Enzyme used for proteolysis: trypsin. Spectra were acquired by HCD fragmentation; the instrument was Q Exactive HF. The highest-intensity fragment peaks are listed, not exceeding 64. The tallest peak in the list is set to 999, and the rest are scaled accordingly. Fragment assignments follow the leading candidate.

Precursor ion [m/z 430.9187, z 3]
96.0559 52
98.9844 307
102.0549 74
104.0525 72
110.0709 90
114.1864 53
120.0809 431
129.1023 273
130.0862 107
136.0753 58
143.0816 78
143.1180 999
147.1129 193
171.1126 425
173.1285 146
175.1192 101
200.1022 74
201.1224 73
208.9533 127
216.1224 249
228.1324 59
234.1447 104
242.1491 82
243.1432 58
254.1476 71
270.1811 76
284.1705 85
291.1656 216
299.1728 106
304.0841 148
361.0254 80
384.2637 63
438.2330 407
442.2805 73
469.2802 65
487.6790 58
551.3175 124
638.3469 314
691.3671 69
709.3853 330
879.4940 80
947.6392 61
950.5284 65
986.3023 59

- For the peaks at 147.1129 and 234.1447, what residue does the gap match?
  Gap: 87.0318 | Match: serine (S) | Residue mass: 87.0320

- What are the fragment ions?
  147.1129 -> y1, 234.1447 -> y2, 291.1656 -> y3, 438.2330 -> y4, 551.3175 -> y5, 638.3469 -> y6, 709.3853 -> y7, 879.4940 -> y9, 950.5284 -> y10, 171.1126 -> b2, 270.1811 -> b3, 469.2802 -> b6, 129.1023 -> y1-H2O, 130.0862 -> y1-NH3, 143.1180 -> a2, 143.0816 -> int AA, 173.1285 -> int SL-CO, 200.1022 -> int AAG, 201.1224 -> int SL, 242.1491 -> int VAA, 299.1728 -> int VAAG, 120.0809 -> immonium F

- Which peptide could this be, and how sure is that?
  GIVAAGIASLFGSK (0.99)

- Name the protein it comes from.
  Sodium/proton antiporter, CPA1 family (SAMN05192540_1121, A0A1H4KXY3, Maribacter dokdonensis), residues 351 to 364; it is shared, with other genes numbering 3.